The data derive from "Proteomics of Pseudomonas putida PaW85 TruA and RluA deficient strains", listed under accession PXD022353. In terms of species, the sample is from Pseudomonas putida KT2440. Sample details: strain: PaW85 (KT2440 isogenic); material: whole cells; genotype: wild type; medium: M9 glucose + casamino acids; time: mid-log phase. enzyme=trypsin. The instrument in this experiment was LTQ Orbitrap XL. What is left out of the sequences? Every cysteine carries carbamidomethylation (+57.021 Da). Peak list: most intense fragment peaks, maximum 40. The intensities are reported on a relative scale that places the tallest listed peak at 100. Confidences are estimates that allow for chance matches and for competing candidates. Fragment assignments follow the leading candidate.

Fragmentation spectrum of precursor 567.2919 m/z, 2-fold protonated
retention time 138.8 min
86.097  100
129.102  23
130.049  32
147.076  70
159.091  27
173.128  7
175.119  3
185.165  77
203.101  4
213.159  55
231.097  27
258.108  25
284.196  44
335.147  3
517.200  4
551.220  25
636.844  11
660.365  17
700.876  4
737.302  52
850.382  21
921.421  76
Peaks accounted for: imm L/I 86.097, imm W 159.091, y1 175.119, a2 185.165, b2 213.159, b3 284.196, y2 335.147, y4 551.220, y5 737.302, y6 850.382, y7 921.421
Potential peptides:
* IVALWSECR, confident
Precursor mass error: -0.6 ppm | Matched intensity: 68% | Bond coverage: 6 of 8 | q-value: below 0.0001 | Stretches of unproven order: I1-V2, S6-E7